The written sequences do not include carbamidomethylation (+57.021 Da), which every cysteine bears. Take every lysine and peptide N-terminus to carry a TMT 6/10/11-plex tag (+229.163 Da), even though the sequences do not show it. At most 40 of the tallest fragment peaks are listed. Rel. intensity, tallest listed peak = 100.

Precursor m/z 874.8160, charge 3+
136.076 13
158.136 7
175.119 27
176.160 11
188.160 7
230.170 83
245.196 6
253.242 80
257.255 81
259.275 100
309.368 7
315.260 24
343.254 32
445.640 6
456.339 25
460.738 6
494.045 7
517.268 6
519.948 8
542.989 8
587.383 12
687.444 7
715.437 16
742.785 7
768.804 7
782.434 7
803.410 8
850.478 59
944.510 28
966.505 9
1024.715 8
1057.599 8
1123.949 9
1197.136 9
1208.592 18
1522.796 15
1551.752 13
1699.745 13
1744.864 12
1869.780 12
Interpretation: IIMQNDLKNEDATNYILR (99%)
Modified residues: only the fixed ones; Molecular formula: C109[13C]8H194N28[15N]2O35S; Calculated mass: 2621.4253 Da; Mass error: +0.3 ppm; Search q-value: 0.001; Protein: Protocadherin Fat 4 (MGAL_10B050667, A0A8B6C553); Stretches of unproven order: N5-D6, N9-D11, A12-L17
Labelled peaks:
230.170	whole tag
850.478	y7
343.254	b1
944.510	b6
175.119	y1
456.339	b2
315.260	a1
1208.592	y10
715.437	b4
136.076	imm. Y
587.383	b3
1057.599	b7
687.444	a4

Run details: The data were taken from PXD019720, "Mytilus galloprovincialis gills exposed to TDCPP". Taxonomy: Mytilus galloprovincialis. Cleaved with trypsin. Mass spectrometer used: LTQ Orbitrap Elite.